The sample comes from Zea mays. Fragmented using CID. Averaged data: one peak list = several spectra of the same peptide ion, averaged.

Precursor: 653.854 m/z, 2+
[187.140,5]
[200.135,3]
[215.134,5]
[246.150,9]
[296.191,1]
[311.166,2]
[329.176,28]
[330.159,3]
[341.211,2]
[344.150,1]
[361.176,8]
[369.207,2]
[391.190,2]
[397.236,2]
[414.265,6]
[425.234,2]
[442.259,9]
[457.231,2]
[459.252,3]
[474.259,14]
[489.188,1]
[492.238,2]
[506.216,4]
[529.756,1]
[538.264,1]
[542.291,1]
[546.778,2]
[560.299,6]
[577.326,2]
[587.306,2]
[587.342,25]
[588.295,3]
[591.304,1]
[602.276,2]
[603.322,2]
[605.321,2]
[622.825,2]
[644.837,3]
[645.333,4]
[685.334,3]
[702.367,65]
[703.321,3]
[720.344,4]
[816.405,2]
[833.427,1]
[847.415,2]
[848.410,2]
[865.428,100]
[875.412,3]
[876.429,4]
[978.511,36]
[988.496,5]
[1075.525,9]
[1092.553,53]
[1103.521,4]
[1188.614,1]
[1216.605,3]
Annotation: y2 +AR (246.150) | y3 +D (361.176) | y4 +L (474.259) | y5 +I (587.342) | y6 +D (702.367) | y7 +Y (865.428) | y8 +L (978.511) | y9 +N (1092.553) | y9++ (546.778) | y10++ +L (603.322) | b2 +TL (215.134) | b3 +N (329.176) | b4 +L (442.259) | b5 +Y (605.321) | b6 +D (720.344) | b7 +I (833.427) | y3-NH3 (344.150) | y4-NH3 (457.231) | y6-NH3 (685.334) | y7-H2O (847.415) | y7-NH3 (848.410) | y9-NH3 (1075.525) | y9-NH3++ (538.264) | y10-NH3 (1188.614) | b3-H2O (311.166) | b4-NH3 (425.234) | b5-H2O (587.306) | b5-NH3 (588.295) | b6-NH3 (703.321) | b7-NH3 (816.405) | a2 (187.140) | a4 (414.265) | a5 (577.326) | parent-H2O++ (644.837) | parent-NH3++ (645.333) | int. LNL (341.211) | int. NLY (391.190) | int. NLYD (506.216)
What it could be:
1. TLNLYDILDAR (prob. 0.99)
Modifications: none
Monoisotopic mass: 1305.6929 Da
Intensity explained: 90%